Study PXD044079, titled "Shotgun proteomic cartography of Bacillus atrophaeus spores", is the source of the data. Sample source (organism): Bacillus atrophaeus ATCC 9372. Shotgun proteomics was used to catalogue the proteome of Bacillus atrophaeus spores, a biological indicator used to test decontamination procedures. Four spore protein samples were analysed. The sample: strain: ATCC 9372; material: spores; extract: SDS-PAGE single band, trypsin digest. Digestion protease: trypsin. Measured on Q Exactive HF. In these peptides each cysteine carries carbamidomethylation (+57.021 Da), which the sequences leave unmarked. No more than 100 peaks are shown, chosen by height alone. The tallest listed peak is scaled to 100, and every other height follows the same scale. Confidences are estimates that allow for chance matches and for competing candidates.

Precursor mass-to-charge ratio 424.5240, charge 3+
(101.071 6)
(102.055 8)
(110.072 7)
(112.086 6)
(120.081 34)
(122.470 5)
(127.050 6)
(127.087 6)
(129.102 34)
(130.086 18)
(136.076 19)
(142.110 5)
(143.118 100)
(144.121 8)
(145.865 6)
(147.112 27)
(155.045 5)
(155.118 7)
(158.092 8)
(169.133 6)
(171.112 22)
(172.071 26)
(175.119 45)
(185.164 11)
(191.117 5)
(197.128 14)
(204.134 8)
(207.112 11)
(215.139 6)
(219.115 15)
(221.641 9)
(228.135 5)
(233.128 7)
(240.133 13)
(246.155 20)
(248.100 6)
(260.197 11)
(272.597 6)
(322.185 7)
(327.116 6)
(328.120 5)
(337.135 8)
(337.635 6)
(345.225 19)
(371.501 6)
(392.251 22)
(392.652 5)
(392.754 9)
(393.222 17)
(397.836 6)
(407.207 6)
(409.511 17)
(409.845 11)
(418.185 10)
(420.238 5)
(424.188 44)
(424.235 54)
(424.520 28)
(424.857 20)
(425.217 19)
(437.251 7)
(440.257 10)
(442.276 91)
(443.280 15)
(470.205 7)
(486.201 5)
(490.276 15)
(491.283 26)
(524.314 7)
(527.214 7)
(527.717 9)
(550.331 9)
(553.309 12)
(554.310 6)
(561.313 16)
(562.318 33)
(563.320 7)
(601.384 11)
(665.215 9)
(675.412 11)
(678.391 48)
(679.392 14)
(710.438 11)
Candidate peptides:
  TIEEM[Oxidation]SQFDR (highly likely)
Formula: C52H82N14O21S
Calculated mass: 1270.5500 Da
Precursor error: +0.2 ppm
Explained intensity: 11%
Bond coverage: 3 of 9
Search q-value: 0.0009
Source protein: Uncharacterized protein (BATR1942_19565, A0ABN3ZG42)
Residues whose order the peaks leave open: T1-I2, E3-Q7, F8-D9
Interpreted peaks:
ion	m/z
y1	175.119
y3++	219.115
b2	215.139
y1-NH3	158.092
b2-H2O	197.128
Q immonium	101.071
E immonium	102.055
R-NH3 immonium	112.086
F immonium	120.081